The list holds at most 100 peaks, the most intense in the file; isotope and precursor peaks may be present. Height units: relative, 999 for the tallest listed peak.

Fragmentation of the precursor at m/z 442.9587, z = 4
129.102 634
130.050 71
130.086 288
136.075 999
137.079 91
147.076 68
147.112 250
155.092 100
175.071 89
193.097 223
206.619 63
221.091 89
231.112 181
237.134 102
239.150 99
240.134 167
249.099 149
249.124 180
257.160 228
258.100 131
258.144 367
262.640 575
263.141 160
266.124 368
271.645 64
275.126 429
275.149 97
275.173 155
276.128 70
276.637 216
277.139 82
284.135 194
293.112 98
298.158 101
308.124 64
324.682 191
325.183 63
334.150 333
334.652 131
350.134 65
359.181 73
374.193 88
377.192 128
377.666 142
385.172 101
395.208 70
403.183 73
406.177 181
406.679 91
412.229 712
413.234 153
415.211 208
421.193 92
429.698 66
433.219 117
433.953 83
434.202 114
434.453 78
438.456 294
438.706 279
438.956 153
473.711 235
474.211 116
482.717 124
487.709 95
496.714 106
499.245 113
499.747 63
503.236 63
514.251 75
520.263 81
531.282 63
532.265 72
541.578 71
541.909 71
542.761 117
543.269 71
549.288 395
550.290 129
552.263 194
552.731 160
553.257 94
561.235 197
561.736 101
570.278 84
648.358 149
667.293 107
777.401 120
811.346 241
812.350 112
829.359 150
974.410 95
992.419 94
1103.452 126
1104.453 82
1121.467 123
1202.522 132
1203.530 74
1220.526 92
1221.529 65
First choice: EFRHDSGYEVHHQK (99%)
Modifications: none
Chemical formula: C77H109N25O24
Theoretical neutral mass: 1767.8077 Da
Intensity explained: 76%
Bond coverage: 11 of 13
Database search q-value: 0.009
Protein: Amyloid-beta precursor protein (APP, P05067)
Residues: 674-687
Taxon: Homo sapiens
Order not fixed by the main ion series: E1-R3
Fragment annotation: y(1)-18 129.102 | y(1)-17 130.086 | Imm-Y 136.075 | Imm-Y isotope 137.079 | y(1) 147.112 | int. GY-28 193.097 | y(3)(2+) 206.619 | int. GY 221.091 | int. VH 237.134 | a(2) 249.124 | y(2)-18 257.160 | y(2)-17 258.144 | int. HQ 266.124 | int. HH 275.126 | y(4)(2+) 275.149 | y(2) 275.173 | int. HH isotope 276.128 | b(4)-18(2+) 276.637 | b(4)-18(2+) isotope 277.139 | int. YE 293.112 | int. SGY 308.124 | y(5)(2+) 324.682 | y(5)(2+) isotope 325.183 | b(5)-18(2+) 334.150 | b(5)-18(2+) isotope 334.652 | int. GYE 350.134 | int. VHH 374.193 | b(6)-18(2+) 377.666 | int. HHQ 403.183 | b(7)-18(2+) 406.177 | b(7)-18(2+) isotope 406.679 | y(3) 412.229 | y(3) isotope 413.234 | b(3)-18 415.211 | b(3) 433.219 | precursor-18(4+) 438.456 | precursor-17(4+) 438.706 | precursor-17(4+) isotope 438.956 | b(8)-18(2+) 487.709 | b(8)(2+) 496.714 | y(8)(2+) 499.245 | y(8)(2+) isotope 499.747 | int. EVHH 503.236 | y(4)-17 532.265 | b(13)(3+) 541.578 | b(13)(3+) isotope 541.909 | y(9)(2+) 542.761 | y(4) 549.288 | y(4) isotope 550.290 | b(4)-18 552.263 | b(4)-17 553.257 | b(9)(2+) 561.235 | b(9)(2+) isotope 561.736 | b(4) 570.278 | y(5) 648.358 | b(5)-18 667.293 | y(6) 777.401 | b(7)-18 811.346 | b(7)-18 isotope 812.350 | b(7) 829.359 | b(8)-18 974.410 | b(8) 992.419 | b(9)-18 1103.452 | b(9)-18 isotope 1104.453 | b(9) 1121.467 | b(10)-18 1202.522 | b(10)-18 isotope 1203.530 | b(10) 1220.526 | b(10) isotope 1221.529

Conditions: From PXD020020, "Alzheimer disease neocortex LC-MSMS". The material is from Homo sapiens. Brain homogenised in TBS and fractionated by ultracentrifugation, SDS and formic acid extraction; trypsin digestion, C18 desalting; nano-LC C18 PepMap gradient, Q Exactive positive mode DDA top 10, label-free. Sample details: material: neocortex tissue. Protease used: trypsin. MS instrument: Q Exactive | fragmentation: HCD.